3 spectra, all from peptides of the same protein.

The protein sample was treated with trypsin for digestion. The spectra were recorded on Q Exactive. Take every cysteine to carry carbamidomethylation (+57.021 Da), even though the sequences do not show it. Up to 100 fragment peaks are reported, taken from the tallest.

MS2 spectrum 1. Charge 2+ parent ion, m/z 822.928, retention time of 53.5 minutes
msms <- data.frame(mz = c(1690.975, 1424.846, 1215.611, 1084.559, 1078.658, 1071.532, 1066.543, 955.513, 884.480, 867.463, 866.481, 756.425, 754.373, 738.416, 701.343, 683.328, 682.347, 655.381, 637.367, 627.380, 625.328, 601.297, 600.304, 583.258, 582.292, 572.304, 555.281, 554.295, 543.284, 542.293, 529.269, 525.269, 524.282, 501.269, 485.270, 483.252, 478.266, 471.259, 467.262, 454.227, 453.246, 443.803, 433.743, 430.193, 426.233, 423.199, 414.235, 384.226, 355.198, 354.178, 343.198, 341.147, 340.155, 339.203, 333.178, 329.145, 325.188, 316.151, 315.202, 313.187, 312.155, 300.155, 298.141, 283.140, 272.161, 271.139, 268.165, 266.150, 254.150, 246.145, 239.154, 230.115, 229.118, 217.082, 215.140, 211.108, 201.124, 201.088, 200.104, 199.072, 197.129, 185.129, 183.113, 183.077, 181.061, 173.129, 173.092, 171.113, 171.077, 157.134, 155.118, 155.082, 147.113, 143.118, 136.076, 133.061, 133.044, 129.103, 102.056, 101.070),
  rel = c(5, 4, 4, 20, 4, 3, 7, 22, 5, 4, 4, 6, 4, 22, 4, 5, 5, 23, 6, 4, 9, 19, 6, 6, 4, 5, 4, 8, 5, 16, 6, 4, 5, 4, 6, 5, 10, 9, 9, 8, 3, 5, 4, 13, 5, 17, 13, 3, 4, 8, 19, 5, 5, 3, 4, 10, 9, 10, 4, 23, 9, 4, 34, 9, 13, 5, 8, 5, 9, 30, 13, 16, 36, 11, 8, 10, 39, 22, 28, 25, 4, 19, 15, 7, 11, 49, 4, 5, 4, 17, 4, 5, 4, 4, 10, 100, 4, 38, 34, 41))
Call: IAQATGLTQAEVESLN (firm)
Fragment ions: imm Q = 101.070; imm E = 102.056; y1 = 133.061; a2 = 157.134; b2 = 185.129; y2-NH3 = 229.118; internal-ATG = 230.115; y2 = 246.145; internal-TGL-H2O = 254.150; internal-AQA = 271.139; internal-TGL = 272.161; internal-AEV = 300.155; b3 = 313.187; y3-NH3 = 316.151; internal-LTQ-H2O = 325.188; internal-QAE = 329.145; y3 = 333.178; internal-LTQ = 343.198; b4 = 384.226; internal-LTQA = 414.235; internal-TQAE = 430.193; b5-H2O = 467.262; b5 = 485.270; b6-H2O = 524.282; b6-NH3 = 525.269; b6 = 542.293; y5-H2O = 543.284; a7 = 627.380; b7-H2O = 637.367; b7 = 655.381; b8-H2O = 738.416; b8 = 756.425; b9-H2O = 866.481; b9-NH3 = 867.463; b9 = 884.480; b10 = 955.513; b11-H2O = 1066.543; b11 = 1084.559

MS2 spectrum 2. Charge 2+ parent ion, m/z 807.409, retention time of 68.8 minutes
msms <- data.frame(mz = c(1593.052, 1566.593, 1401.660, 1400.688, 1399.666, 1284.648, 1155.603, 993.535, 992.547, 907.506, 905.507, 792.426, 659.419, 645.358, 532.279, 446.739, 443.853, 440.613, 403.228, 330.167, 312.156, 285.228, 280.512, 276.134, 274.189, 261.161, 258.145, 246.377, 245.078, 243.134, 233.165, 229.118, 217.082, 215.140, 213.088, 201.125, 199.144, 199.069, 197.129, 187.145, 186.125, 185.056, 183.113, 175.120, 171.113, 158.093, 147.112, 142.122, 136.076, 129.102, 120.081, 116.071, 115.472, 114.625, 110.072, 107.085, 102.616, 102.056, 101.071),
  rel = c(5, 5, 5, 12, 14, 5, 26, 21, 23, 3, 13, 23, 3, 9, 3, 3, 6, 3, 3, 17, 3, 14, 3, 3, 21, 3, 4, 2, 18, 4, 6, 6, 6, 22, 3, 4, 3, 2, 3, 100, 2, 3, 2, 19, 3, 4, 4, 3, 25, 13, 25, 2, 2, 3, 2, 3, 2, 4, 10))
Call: TLDEYSLFIEEVR (firm)
Fragment ions: imm E = 102.056; imm F = 120.081; imm Y = 136.076; y1-NH3 = 158.093; y1 = 175.120; internal-SL-H2O = 183.113; a2 = 187.145; b2-H2O = 197.129; internal-SL = 201.125; b2 = 215.140; internal-DE-CO = 217.082; internal-LD = 229.118; internal-LF-CO = 233.165; internal-IE = 243.134; internal-DE = 245.078; internal-LF = 261.161; y2 = 274.189; b3-H2O = 312.156; b3 = 330.167; y3 = 403.228; y4 = 532.279; y5 = 645.358; y6 = 792.426; y7 = 905.507; y8 = 992.547; y9 = 1155.603; y10 = 1284.648; y11 = 1399.666

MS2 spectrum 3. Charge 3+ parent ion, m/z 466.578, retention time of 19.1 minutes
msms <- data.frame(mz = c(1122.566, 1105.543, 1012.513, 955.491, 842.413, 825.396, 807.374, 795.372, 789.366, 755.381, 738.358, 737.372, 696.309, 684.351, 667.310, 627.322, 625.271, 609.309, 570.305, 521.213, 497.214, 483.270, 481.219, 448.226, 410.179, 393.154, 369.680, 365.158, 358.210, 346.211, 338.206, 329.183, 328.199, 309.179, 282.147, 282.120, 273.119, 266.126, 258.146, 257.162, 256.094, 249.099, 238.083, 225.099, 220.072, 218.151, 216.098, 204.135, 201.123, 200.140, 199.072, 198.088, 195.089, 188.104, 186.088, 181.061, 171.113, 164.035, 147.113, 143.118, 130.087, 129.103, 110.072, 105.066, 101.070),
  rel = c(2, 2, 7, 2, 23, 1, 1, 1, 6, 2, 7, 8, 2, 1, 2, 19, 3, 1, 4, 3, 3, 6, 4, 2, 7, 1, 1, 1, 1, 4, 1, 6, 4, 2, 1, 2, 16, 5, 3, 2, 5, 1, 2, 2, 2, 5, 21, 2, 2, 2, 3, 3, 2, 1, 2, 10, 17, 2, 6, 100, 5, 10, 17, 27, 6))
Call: GISQGLSQGSHQAK (firm)
Fragment ions: imm Q = 101.070; imm H = 110.072; y1-H2O = 129.103; y1-NH3 = 130.087; a2 = 143.118; y1 = 147.113; b2 = 171.113; internal-QG = 186.088; internal-SQ-CO = 188.104; internal-SQ-H2O = 198.088; y2-H2O = 200.140; y2-NH3 = 201.123; internal-SQ = 216.098; y2 = 218.151; internal-SH = 225.099; b3 = 258.146; internal-HQ = 266.126; internal-SQG = 273.119; internal-GSH = 282.120; y3-H2O = 328.199; y3-NH3 = 329.183; y3 = 346.211; y7-NH3 2+ = 369.680; internal-QGSH = 410.179; y4 = 483.270; y5 = 570.305; y6-H2O = 609.309; y6 = 627.322; y7-H2O = 737.372; y7-NH3 = 738.358; y7 = 755.381; y8-NH3 = 825.396; y8 = 842.413; y9 = 955.491; y10 = 1012.513; y11-H2O = 1122.566

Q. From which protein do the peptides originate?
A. Transposase (putative) YhgA-like domain-containing protein (HMPREF9195_02332, A0AA87NQ78, Treponema medium).

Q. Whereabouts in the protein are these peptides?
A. TLDEYSLFIEEVR (172-184), GISQGLSQGSHQAK (248-261), IAQATGLTQAEVESLN (278-293).

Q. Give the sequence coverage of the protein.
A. The covered part amounts to 43 of 293 residues (15%).